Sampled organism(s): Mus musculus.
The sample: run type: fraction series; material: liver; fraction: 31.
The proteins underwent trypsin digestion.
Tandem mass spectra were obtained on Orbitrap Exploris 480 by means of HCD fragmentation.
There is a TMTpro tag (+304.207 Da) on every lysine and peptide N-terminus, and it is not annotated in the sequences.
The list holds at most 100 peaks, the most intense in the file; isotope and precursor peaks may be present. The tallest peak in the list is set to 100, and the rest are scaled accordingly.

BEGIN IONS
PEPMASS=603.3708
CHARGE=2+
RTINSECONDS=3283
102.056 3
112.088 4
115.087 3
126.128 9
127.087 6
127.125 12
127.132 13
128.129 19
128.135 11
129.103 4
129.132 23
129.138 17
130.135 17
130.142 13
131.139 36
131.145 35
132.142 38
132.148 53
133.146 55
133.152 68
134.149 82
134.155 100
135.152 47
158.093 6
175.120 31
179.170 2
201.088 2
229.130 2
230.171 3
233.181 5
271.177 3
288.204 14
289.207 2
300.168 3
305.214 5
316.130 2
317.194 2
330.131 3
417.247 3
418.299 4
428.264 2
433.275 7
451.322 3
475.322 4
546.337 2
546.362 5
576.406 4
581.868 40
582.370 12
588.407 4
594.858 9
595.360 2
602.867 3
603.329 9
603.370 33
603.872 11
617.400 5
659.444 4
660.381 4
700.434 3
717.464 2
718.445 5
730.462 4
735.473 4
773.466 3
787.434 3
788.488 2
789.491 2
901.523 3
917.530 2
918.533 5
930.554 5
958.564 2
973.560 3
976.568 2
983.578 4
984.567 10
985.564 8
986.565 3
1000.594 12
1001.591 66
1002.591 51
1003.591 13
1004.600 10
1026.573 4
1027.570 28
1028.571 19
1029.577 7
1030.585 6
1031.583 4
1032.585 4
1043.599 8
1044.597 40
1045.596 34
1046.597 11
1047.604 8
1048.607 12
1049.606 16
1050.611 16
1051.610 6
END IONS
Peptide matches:
#1 QLSRELR: almost certain
Modifications: only the fixed ones
Molecular formula: C45[13C]7H93N15[15N]2O15
Theoretical neutral mass: 1204.7213 Da
Precursor mass error: +4.8 ppm
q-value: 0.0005
Order taken from the database: S3-R4
Ion assignments: 102.056 [E immonium] | 112.088 [R-NH3 immonium] | 126.128 [reporter] | 127.125 [reporter] | 127.132 [reporter] | 128.129 [reporter] | 128.135 [reporter] | 129.132 [reporter] | 129.138 [reporter] | 130.135 [reporter] | 130.142 [reporter] | 131.139 [reporter] | 131.145 [reporter] | 132.142 [reporter] | 132.148 [reporter] | 133.146 [reporter] | 133.152 [reporter] | 134.149 [reporter] | 134.155 [reporter] | 135.152 [reporter] | 158.093 [y1-NH3] | 175.120 [y1] | 271.177 [y2-NH3] | 288.204 [y2] | 289.207 [y2 M+1] | 305.214 [whole tag] | 417.247 [y3] | 433.275 [b1] | 546.362 [b2] | 594.858 [precursor-NH3++] | 595.360 [precursor-NH3++ M+1] | 603.370 [precursor++] | 603.872 [precursor++ M+1] | 660.381 [y5] | 773.466 [y6] | 789.491 [b4] | 918.533 [b5]